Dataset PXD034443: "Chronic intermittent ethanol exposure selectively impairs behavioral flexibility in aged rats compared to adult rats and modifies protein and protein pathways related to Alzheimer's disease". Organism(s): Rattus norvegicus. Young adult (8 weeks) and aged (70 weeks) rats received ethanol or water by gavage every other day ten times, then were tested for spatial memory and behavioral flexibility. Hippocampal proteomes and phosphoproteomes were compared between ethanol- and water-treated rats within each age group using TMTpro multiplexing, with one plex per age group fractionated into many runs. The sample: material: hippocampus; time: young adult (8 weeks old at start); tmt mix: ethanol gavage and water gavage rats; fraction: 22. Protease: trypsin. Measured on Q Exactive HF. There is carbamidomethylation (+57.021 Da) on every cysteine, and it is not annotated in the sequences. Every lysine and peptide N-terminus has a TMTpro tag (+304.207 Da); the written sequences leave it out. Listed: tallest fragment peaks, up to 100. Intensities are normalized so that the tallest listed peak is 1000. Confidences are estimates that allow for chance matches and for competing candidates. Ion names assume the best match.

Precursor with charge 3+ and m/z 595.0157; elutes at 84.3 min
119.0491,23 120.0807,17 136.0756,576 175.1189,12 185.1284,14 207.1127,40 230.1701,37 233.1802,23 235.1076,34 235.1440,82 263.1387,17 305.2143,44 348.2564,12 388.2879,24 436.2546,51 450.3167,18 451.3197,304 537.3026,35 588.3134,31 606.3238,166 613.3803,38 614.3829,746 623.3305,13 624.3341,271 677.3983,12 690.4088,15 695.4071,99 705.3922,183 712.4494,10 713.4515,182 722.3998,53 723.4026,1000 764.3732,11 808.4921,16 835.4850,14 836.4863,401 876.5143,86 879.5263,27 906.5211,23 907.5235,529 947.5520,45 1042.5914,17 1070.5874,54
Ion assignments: y(1) = 451.32, y(2) = 614.38, y(3) = 713.45, y(4) = 876.51, y(5) = 947.55, b(1) = 436.25, b(2) = 537.30, b(3) = 624.33, b(4) = 723.40, b(5) = 836.49, b(6) = 907.52, b(7) = 1070.59, b(3)-H2O = 606.32, b(4)-H2O = 705.39, a(4) = 695.41, a(5) = 808.49, a(6) = 879.53, a(7) = 1042.59, IA internal = 185.13, AY-CO internal = 207.11, AY internal = 235.11, YV-CO internal = 235.14, YV internal = 263.14, imm(Y) = 136.08, whole tag = 305.21
Assignment: MTSVIAYVYK [very strong, 99%]
Mods: only the fixed ones
Monoisotopic mass: 1782.0247 Da
Intensity explained: 93%
Cleavages seen: 9 of 9
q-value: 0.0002
Protein's organism: Rattus norvegicus
Observed mass: 1782.025 Da
Order not fixed by the main ion series: none